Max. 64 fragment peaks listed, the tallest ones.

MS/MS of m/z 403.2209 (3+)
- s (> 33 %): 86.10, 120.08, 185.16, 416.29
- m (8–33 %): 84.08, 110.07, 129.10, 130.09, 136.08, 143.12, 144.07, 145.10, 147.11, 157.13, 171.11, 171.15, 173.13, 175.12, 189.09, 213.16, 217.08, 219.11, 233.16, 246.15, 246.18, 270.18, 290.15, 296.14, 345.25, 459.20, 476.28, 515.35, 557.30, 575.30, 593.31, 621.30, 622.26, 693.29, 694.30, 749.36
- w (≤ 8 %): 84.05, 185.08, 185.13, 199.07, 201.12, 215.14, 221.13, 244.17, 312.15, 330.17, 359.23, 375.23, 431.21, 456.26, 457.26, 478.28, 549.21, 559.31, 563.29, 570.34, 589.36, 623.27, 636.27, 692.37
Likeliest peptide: TH[Carbamidomethyl]YYAVAVVK
P(correct): 45%
Alternatives: [Carbamidomethyl]-THYYAVAVVK [30%]
Too few site-determining ions to place the modification firmly.
Precursor neutral mass: 1206.641 Da
Assigned peaks, taking the likeliest candidate:
416.29 → y4
129.10 → y1-H2O
147.11 → y1
136.08 → Imm-Y
246.18 → y2
84.08 → Imm-K-NH3
459.20 → b3
693.29 → b5
296.14 → b2
173.13 → y3^2+
622.26 → b4
130.09 → y1-NH3
110.07 → Imm-H
345.25 → y3
270.18 → int VAV
515.35 → y5
375.23 → y7^2+

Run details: The sample was taken from Homo sapiens. Sample conditions: material: wound fluid; clinical group: fingertip amputation wound; treatment: silicone finger cap. The proteins underwent trypsin digestion. What were the spectra measured on? Q Exactive HF.